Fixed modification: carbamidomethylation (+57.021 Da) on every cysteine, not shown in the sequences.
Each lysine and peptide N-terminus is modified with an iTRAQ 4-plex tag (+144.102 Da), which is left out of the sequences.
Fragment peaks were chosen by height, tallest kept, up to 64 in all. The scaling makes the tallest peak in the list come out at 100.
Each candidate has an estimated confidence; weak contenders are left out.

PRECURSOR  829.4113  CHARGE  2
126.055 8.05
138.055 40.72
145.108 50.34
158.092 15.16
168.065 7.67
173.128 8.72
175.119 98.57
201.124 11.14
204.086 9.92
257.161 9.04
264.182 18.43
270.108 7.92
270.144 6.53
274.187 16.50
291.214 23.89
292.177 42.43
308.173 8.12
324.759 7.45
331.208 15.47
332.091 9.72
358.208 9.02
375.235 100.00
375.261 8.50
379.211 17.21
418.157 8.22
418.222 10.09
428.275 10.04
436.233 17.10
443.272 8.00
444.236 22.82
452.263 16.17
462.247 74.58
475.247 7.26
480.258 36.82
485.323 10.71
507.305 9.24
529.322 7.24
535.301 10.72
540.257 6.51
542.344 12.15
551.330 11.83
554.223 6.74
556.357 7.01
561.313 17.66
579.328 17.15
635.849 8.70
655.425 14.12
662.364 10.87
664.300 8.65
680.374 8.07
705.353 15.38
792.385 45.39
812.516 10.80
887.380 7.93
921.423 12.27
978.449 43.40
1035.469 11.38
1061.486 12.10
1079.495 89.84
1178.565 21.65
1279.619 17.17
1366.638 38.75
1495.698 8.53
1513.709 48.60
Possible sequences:
1) FSTVTGESGSADTVR	0.99
Mods: only the fixed ones
Formula: C66[13C]3H112N19[15N]O27
Monoisotopic mass: 1656.8077 Da
Mass error: +0.2 ppm
Protein match: Catalase (Cat, P24270)
Position in protein: 113-127
Stretches of unproven order: G9-D12
Interpreted peaks:
126.055 8.05 "?"
138.055 40.72 "?"
145.108 50.34 "cleaved tag"
158.092 15.16 "y1-NH3"
168.065 7.67 "?"
173.128 8.72 "internal TV-CO"
175.119 98.57 "y1"
201.124 11.14 "internal TV"
204.086 9.92 "?"
257.161 9.04 "y2-NH3"
264.182 18.43 "a1"
270.108 7.92 "?"
270.144 6.53 "?"
274.187 16.50 "y2"
291.214 23.89 "?"
292.177 42.43 "b1"
308.173 8.12 "?"
324.759 7.45 "?"
331.208 15.47 "?"
332.091 9.72 "?"
358.208 9.02 "y3-NH3"
375.235 100.00 "y3"
375.261 8.50 "?"
379.211 17.21 "b2"
418.157 8.22 "?"
418.222 10.09 "?"
428.275 10.04 "?"
436.233 17.10 "?"
443.272 8.00 "?"
444.236 22.82 "?"
452.263 16.17 "a3"
462.247 74.58 "b3-H2O"
475.247 7.26 "?"
480.258 36.82 "b3"
485.323 10.71 "?"
507.305 9.24 "?"
529.322 7.24 "?"
535.301 10.72 "?"
540.257 6.51 "y11^2"
542.344 12.15 "?"
551.330 11.83 "a4"
554.223 6.74 "?"
556.357 7.01 "?"
561.313 17.66 "b4-H2O"
579.328 17.15 "b4"
635.849 8.70 "?"
655.425 14.12 "?"
662.364 10.87 "b5-H2O"
664.300 8.65 "?"
680.374 8.07 "b5"
705.353 15.38 "y7"
792.385 45.39 "y8"
812.516 10.80 "?"
887.380 7.93 "?"
921.423 12.27 "y9"
978.449 43.40 "y10"
1035.469 11.38 "?"
1061.486 12.10 "y11-H2O"
1079.495 89.84 "y11"
1178.565 21.65 "y12"
1279.619 17.17 "y13"
1366.638 38.75 "y14"
1495.698 8.53 "?"
1513.709 48.60 "?"

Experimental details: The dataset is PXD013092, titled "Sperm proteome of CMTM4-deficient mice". This one is from Mus musculus. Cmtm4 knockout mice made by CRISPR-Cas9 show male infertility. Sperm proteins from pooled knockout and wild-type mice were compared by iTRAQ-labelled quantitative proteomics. Recorded for this sample: material: sperm; itraq mix: Cmtm4 knockout and wild type. Cleaved with trypsin. The spectra were recorded on Q Exactive.